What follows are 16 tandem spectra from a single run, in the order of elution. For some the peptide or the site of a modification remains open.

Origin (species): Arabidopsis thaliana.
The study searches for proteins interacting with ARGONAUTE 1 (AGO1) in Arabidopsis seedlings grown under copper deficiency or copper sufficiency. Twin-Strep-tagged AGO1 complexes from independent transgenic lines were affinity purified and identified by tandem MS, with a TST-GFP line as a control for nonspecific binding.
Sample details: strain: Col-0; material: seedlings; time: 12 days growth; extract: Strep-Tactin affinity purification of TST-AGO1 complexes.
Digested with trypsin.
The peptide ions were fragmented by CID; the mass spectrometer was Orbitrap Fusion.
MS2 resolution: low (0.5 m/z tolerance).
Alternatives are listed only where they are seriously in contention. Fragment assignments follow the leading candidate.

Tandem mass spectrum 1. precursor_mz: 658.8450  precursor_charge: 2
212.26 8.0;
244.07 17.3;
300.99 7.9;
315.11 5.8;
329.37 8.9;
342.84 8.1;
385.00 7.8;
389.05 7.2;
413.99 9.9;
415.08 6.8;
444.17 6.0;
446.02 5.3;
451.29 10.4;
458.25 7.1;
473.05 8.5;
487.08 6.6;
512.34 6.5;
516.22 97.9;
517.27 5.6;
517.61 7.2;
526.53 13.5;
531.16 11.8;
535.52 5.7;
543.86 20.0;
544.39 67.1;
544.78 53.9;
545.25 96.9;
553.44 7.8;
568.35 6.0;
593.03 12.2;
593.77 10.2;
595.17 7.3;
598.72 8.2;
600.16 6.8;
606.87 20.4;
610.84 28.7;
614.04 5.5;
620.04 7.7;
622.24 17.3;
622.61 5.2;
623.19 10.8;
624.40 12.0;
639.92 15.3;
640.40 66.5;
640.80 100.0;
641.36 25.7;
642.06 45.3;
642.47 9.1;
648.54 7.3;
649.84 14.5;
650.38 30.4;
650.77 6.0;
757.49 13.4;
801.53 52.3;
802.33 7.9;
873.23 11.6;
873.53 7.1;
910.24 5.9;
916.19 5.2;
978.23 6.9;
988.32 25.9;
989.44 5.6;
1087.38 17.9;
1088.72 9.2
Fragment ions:
516.22 → y5
873.23 → y8 +KND
988.32 → y9 +D
1087.38 → y10 +V
544.39 → y10(2+)
444.17 → b4
801.53 → b7 +KND
300.99 → a3
649.84 → precursor-H2O(2+)
517.27 → y5 iso1
989.44 → y9 iso1
Best hit: TKVDKNDPNASK
Confidence: probable
Stretches of unproven order: T1-K2, K5-D7, P8-K12

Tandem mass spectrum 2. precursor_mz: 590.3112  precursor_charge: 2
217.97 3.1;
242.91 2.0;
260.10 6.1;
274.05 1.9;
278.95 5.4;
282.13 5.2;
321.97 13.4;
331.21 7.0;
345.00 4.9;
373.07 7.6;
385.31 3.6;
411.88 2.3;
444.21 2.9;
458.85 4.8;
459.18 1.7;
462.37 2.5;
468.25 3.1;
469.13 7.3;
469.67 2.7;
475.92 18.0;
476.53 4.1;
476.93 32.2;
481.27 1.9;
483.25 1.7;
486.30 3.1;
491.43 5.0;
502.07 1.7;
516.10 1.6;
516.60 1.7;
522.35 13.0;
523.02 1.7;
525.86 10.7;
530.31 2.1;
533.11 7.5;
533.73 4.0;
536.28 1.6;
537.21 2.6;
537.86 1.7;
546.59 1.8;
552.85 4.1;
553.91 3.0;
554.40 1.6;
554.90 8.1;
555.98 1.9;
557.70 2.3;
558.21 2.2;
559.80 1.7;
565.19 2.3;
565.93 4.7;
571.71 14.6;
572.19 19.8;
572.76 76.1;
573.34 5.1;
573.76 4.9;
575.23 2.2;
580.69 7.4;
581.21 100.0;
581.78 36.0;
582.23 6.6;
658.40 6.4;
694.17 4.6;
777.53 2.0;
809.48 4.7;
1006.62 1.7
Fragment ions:
385.31 → y3 +PLR
522.35 → y4 +H
809.48 → y7 +DGD
525.86 → y9(2+) +LK
486.30 → b4
658.40 → b6 +GD
468.25 → b4-H2O
581.21 → precursor-H2O(2+)
Best hit: ELKDGDHPLR
Confidence: confident
Stretches of unproven order: L2-K3, G5-D6, P8-R10

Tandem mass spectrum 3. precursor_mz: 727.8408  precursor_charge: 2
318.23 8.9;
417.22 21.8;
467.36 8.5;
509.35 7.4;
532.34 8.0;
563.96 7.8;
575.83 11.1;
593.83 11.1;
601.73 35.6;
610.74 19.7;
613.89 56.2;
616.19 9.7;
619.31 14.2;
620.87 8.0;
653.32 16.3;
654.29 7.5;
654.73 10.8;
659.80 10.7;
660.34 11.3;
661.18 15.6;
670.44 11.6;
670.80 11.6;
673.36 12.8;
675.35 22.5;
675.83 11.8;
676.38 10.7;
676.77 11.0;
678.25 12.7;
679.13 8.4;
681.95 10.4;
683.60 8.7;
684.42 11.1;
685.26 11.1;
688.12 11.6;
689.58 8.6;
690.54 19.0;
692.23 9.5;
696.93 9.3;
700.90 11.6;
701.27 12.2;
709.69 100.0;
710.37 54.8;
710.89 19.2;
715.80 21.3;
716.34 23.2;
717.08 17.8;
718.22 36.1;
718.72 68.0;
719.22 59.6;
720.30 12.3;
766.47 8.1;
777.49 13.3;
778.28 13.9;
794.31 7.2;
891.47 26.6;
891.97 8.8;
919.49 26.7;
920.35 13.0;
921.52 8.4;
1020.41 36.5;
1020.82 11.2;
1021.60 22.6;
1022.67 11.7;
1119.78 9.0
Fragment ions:
532.34 → y4
619.31 → y5 +S
777.49 → y7 +GT
891.47 → y8 +N
1020.41 → y9 +E
678.25 → b6
318.23 → b3-H2O
660.34 → b6-H2O
417.22 → y3 or b4-H2O
718.72 → precursor-H2O(2+)
Best hit: FSTVENGTSDIER
Confidence: confident
Stretches of unproven order: F1-V4, G7-T8, D10-R13

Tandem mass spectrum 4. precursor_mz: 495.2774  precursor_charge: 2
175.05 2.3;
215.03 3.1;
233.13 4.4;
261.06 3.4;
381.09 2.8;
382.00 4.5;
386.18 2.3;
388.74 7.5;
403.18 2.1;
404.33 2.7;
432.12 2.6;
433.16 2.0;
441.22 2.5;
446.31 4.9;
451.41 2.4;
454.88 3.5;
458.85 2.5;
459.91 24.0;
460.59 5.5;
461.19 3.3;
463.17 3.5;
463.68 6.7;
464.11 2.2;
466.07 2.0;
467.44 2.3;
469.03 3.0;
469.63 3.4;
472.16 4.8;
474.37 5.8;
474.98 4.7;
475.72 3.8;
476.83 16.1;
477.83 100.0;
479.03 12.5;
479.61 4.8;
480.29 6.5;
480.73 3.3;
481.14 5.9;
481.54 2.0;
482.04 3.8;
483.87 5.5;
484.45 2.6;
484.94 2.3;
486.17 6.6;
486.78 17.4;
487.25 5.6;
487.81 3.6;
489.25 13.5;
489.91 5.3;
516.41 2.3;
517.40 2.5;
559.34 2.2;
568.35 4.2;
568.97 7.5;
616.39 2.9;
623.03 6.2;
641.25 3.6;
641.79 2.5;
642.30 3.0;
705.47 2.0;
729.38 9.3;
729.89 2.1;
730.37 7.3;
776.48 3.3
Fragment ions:
175.05 → y1 +R
403.18 → y3 +VE
516.41 → y4 +L
729.38 → y7 +GGV
261.06 → b2 +M[Oxidation]I
474.37 → b5 +GGV
233.13 → a2
Best hit: M[Oxidation]IGGVLVER
Confidence: probable
Stretches of unproven order: M1-I2, G3-V5, V7-E8

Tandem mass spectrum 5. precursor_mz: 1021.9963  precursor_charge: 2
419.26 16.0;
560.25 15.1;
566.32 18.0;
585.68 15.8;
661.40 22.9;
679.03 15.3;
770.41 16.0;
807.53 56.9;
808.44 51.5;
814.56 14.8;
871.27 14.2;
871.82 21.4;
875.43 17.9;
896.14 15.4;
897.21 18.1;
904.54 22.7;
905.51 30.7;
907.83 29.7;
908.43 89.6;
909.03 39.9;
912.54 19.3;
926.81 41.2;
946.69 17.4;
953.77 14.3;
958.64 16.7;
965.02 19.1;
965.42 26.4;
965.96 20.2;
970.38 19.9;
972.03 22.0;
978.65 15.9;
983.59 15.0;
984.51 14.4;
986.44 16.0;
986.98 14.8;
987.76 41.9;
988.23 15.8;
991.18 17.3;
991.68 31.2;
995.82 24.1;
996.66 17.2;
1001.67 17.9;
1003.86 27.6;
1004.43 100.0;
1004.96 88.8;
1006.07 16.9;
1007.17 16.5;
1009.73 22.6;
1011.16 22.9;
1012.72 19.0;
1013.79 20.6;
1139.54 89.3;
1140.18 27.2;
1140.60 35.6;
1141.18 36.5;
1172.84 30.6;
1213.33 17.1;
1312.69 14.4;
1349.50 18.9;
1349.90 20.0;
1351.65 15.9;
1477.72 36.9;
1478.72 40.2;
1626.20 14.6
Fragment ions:
419.26 → y4
566.32 → y5 +F
807.53 → y7 +LQ
904.54 → y8 +P
1172.84 → y11 +PGN
1139.54 → b14
1477.72 → b17 +PLQ
905.51 → b20(2+) +FGQ
1478.72 → b17 iso1
Best hit: RSGGGMGGPGGPGNPLQFGQSK
Confidence: probable
Stretches of unproven order: R1-G11, P12-N14, L16-Q17, G19-Q20, S21-K22

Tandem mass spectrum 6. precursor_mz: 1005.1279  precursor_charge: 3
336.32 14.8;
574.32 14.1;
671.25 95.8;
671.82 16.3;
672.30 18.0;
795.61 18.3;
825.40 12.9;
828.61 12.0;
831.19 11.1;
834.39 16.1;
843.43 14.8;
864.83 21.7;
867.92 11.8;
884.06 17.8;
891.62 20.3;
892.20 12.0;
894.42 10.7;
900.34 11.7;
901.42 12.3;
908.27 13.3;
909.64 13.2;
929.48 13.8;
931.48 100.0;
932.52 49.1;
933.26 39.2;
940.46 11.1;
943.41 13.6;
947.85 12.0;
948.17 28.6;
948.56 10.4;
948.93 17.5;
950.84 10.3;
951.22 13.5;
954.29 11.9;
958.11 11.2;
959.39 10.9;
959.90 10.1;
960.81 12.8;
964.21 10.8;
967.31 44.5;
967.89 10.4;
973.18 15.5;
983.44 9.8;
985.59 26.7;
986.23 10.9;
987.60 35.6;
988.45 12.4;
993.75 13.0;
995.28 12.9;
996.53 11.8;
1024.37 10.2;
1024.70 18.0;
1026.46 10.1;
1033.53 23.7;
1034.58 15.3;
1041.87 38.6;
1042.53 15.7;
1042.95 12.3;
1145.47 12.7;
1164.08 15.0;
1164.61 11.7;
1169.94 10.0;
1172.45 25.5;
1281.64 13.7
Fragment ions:
574.32 → y5
671.25 → y6 +P
336.32 → y6(2+)
834.39 → y7 +Y
931.48 → y8 +P
960.81 → b18(2+)
1041.87 → b19(2+) +Y
932.52 → y8 iso1
Best hit: ETKNETQNGDISSLNNSSYPYPPNMGR
Confidence: probable
Stretches of unproven order: E1-S18, P23-R27

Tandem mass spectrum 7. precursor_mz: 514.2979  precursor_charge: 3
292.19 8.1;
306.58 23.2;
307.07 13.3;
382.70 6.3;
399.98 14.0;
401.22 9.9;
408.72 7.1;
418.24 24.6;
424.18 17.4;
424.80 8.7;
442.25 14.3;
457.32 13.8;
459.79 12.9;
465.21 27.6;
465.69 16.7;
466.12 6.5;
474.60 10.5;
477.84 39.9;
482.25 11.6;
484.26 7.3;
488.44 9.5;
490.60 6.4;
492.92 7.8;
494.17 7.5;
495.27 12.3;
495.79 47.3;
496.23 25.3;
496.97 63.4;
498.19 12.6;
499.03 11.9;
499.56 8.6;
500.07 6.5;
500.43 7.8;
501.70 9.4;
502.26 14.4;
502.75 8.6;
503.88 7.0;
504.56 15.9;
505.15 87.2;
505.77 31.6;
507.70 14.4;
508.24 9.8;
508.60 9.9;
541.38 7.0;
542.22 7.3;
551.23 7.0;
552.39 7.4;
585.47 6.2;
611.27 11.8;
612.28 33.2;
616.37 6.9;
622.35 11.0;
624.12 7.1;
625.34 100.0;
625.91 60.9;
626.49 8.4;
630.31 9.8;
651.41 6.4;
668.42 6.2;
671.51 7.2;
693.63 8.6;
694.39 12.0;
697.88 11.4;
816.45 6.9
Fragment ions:
424.18 → y7(2+)
625.34 → y11(2+)
292.19 → b2 +YK
694.39 → b6
697.88 → b12(2+)
Best hit: YKSSLDAFKQILK
Confidence: probable
Stretches of unproven order: Y1-K2, S3-D6, A7-L12

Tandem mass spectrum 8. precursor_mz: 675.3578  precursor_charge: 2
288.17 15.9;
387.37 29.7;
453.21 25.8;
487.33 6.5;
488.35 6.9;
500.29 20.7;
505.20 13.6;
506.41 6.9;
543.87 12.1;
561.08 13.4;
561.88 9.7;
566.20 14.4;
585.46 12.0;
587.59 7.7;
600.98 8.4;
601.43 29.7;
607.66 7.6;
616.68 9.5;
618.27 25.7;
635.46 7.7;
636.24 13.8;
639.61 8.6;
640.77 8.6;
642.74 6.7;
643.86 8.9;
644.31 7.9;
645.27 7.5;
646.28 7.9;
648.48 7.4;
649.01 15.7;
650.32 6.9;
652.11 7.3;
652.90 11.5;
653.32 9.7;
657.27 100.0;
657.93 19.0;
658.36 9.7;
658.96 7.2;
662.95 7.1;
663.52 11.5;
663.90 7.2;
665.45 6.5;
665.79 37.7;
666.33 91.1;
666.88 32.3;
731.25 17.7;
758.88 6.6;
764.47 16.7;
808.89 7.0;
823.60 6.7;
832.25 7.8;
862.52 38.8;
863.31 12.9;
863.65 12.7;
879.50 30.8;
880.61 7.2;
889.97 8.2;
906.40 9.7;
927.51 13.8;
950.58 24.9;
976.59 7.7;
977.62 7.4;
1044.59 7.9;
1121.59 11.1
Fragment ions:
288.17 → y2 +LR
387.37 → y3 +V
500.29 → y4 +I
601.43 → y5 +T
764.47 → y6 +Y
879.50 → y7 +D
950.58 → y8 +A
1121.59 → y10 +GN
862.52 → y7-NH3
453.21 → b5-H2O
731.25 → b7-H2O
1044.59 → b10-H2O
666.33 → precursor-H2O(2+)
880.61 → y7 iso1
Best hit: EVGNADYTIVLR
Confidence: confident
Stretches of unproven order: E1-V2, G3-N4, L11-R12

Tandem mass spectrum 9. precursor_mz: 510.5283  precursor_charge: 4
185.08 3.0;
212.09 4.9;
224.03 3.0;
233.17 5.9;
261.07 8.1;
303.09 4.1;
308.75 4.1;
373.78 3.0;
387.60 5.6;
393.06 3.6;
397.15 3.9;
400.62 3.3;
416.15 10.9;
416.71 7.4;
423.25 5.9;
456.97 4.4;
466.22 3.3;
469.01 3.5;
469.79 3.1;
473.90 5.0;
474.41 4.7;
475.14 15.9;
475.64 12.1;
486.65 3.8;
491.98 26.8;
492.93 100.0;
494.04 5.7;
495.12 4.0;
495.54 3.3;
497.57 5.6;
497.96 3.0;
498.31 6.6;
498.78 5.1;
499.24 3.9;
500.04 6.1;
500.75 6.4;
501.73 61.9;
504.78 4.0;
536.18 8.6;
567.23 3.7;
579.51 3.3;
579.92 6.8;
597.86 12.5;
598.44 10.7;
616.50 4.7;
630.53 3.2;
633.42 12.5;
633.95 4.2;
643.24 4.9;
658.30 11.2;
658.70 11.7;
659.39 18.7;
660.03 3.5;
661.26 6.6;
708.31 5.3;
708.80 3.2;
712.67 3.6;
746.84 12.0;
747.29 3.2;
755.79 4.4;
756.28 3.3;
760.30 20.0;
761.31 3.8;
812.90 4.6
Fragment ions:
616.50 → y5
597.86 → y10(2+)
633.42 → y11(2+) +A
475.64 → b13(3+)
416.15 → y3 or b4
Best hit: KTSVDDQASQHLLSLLQR
Confidence: probable
Stretches of unproven order: K1-Q7, S9-L13, S14-R18

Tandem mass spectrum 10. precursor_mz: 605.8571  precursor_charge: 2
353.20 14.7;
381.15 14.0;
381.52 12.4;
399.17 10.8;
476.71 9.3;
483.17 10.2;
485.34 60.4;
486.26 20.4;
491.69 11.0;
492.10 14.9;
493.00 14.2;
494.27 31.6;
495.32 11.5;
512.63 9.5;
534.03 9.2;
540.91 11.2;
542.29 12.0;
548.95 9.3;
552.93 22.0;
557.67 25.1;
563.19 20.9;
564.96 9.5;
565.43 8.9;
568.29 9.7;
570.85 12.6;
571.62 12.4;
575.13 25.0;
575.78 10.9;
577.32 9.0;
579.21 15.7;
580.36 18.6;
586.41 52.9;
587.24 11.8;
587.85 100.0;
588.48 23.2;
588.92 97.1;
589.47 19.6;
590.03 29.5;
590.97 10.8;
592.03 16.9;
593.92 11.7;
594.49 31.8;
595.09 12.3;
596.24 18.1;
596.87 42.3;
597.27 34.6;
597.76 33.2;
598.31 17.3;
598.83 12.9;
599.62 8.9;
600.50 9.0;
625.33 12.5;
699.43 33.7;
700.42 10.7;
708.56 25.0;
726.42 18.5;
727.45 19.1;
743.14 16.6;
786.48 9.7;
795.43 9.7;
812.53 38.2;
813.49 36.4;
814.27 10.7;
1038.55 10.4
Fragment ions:
485.34 → y5
586.41 → y6 +T
699.43 → y7 +L
812.53 → y8 +L
399.17 → b4
726.42 → b7 +LLT
494.27 → b5-H2O
708.56 → b7-H2O
596.87 → precursor-H2O(2+)
486.26 → y5 iso1
495.32 → b5-H2O iso1
587.24 → y6 iso1
700.42 → y7 iso1
Best hit: ELGVLLTPPSGK
Confidence: probable
Stretches of unproven order: E1-V4, P8-K12

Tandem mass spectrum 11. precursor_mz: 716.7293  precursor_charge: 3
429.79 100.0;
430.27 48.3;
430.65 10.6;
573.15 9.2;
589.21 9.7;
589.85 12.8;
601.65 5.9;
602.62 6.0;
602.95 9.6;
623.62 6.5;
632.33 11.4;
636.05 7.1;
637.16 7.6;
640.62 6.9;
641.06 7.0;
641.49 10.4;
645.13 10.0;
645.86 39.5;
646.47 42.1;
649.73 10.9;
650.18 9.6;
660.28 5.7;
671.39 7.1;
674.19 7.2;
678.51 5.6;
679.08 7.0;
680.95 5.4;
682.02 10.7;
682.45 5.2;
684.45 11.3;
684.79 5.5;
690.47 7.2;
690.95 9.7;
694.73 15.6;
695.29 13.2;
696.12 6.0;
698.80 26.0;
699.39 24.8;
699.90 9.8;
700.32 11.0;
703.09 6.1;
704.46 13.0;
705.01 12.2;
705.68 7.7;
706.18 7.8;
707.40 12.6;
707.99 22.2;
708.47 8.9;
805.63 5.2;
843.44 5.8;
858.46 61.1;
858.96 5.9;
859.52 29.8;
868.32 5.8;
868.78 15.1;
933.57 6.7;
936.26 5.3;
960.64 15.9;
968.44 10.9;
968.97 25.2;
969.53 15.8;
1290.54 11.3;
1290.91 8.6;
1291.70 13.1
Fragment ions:
858.46 → y8
429.79 → y8(2+)
641.06 → y12(2+)
868.78 → y16(2+)
968.97 → y18(2+) +AE
589.21 → b11(2+)
1290.54 → b12 +L
645.86 → b12(2+)
694.73 → b13(2+) +P
Best hit: VLAEDIRAPDPLPPYPASVK
Confidence: probable
Stretches of unproven order: V1-L2, A3-E4, D5-A8, P9-P11, P14-K20

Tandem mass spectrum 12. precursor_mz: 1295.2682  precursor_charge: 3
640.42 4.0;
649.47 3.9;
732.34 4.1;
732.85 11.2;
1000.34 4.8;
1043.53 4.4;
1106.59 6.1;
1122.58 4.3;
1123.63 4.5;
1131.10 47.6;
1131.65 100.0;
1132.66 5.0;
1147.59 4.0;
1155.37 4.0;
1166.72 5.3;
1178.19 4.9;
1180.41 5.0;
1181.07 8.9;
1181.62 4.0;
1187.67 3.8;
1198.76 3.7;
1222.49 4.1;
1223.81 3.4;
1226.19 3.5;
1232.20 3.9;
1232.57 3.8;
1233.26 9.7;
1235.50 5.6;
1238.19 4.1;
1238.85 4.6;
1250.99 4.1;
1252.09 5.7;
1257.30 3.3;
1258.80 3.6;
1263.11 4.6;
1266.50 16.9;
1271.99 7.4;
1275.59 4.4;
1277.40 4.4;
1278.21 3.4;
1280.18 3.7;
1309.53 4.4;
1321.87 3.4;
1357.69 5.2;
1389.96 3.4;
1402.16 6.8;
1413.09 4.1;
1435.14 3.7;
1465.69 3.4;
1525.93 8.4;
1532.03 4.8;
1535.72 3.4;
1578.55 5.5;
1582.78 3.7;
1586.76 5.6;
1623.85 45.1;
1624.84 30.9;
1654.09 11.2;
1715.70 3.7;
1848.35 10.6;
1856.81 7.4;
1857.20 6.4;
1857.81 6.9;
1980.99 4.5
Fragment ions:
640.42 → y6
1000.34 → y10
1147.59 → y11 +F
1525.93 → y15
1131.10 → y23(2+)
1266.50 → y26(2+) +GNV
1654.09 → y33(2+)
1623.85 → b15
1848.35 → y36-H2O(2+)
1624.84 → b15 iso1
Best hit: AVYDQYGEEGLKGNVPPPNAATSGASYFSTGDGSSSFR
Confidence: possible

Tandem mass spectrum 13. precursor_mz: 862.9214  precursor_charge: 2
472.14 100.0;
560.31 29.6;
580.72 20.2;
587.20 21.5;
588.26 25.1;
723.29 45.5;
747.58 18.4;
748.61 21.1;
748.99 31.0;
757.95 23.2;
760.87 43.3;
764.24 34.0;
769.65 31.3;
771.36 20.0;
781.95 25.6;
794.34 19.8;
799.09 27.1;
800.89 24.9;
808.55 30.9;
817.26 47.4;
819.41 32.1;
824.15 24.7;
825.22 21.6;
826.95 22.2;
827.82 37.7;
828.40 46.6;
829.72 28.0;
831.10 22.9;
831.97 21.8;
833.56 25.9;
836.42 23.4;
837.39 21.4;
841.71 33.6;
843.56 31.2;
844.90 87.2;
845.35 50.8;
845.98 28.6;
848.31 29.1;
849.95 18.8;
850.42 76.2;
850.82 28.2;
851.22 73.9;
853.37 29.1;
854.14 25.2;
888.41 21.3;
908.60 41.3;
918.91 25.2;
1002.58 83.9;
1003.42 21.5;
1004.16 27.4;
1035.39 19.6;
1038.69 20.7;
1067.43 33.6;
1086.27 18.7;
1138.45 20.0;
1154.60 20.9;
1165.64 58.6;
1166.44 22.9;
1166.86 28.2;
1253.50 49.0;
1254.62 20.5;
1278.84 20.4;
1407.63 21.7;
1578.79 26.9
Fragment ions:
472.14 → y4
587.20 → y5 +D
817.26 → y7 +ET
888.41 → y8 +A
1002.58 → y9 +N
1165.64 → y10 +Y
1407.63 → y12 +EL
760.87 → y13(2+) +L
560.31 → b5
723.29 → b6 +Y
908.60 → b8 +NA
1138.45 → b10 +ET
1253.50 → b11 +D
1578.79 → b14 +PEV
819.41 → b7-H2O
1003.42 → y9 iso1
1166.44 → y10 iso1
1254.62 → b11 iso1
Best hit: GFLELYNAETDPEVK
Confidence: confident
Stretches of unproven order: G1-F2, E4-L5, E9-T10, P12-V14

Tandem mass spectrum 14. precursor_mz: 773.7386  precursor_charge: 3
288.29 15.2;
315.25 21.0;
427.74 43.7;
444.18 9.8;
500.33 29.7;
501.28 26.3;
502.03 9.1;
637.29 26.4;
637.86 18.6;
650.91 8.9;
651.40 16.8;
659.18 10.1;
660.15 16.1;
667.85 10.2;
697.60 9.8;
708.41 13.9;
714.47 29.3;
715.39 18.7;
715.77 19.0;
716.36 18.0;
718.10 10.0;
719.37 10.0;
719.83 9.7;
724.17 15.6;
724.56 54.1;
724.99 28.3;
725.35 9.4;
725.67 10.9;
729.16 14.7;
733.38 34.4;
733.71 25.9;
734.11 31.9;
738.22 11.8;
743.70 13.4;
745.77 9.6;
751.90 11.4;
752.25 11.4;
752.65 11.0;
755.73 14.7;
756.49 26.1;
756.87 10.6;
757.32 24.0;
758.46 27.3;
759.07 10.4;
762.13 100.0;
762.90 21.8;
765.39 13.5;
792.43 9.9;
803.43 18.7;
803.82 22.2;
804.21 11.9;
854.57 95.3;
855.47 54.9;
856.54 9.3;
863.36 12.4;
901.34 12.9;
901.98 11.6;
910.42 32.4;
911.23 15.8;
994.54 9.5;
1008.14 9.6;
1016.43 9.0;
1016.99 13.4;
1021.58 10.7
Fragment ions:
288.29 → y2 +LR
500.33 → y4 +PD
854.57 → y8
427.74 → y8(2+)
803.43 → y15(2+)
714.47 → b7
660.15 → b13(2+)
733.38 → b14(2+) +F
910.42 → b18(2+)
724.56 → b14-H2O(2+)
855.47 → y8 iso1
Best hit: NKLTGSIPESFGSFPGTVPDLR
Confidence: probable
Stretches of unproven order: N1-I7, P8-S13, P15-V18, P19-D20, L21-R22

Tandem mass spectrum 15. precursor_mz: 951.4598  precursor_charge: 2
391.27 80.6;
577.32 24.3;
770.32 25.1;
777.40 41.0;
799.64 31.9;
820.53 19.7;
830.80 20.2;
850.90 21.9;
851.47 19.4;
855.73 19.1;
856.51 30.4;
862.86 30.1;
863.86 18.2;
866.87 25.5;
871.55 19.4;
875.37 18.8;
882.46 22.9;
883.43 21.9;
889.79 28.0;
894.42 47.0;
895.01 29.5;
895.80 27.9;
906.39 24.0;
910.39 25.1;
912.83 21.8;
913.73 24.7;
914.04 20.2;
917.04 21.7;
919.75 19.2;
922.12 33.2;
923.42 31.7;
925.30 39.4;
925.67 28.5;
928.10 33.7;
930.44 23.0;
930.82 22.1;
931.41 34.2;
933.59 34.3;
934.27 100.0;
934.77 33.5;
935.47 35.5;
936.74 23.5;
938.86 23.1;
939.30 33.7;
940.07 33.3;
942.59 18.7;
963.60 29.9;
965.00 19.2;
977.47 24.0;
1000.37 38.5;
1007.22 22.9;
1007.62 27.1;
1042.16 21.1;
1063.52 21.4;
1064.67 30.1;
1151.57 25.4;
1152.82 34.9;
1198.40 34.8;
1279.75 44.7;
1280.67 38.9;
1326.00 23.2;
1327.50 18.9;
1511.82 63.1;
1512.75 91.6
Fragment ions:
391.27 → y3 +PFK
577.32 → y4 +W
1064.67 → y8
1151.57 → y9 +S
1279.75 → y10 +Q
777.40 → y13(2+) +SSV
1511.82 → b13
820.53 → b8-H2O
942.59 → precursor-H2O(2+)
1280.67 → y10 iso1
Best hit: FSDSSVQSDMKLWPFK
Confidence: probable
Stretches of unproven order: F1-D3, S4-V6, D9-L12, P14-K16

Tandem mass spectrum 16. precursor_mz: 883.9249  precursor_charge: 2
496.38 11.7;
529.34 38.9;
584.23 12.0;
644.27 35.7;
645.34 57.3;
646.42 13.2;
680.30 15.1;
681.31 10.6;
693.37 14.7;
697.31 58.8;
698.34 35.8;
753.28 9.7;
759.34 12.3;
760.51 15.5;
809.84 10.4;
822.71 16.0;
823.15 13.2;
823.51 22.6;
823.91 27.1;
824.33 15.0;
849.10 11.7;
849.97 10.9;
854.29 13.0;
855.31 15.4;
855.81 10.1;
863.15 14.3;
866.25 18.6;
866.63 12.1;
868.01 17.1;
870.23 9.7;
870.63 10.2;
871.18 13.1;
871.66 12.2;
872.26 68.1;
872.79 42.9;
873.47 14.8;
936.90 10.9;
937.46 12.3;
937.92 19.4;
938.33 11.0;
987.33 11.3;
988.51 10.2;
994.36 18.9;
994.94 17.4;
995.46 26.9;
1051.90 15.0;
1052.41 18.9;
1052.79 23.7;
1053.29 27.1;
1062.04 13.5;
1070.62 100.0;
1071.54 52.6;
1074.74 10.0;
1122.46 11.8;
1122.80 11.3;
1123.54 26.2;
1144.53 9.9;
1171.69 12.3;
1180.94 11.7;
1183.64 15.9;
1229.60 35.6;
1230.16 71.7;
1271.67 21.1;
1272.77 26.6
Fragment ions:
645.34 → y6
1070.62 → y10
1183.64 → y11 +I
584.23 → b5
697.31 → b6 +I
1122.46 → b10
680.30 → b6-NH3
646.42 → y6 iso1
1071.54 → y10 iso1
Best hit: WNPGEIPEQAPPDAFV
Confidence: probable
Stretches of unproven order: W1-E5, P7-A10, P11-V16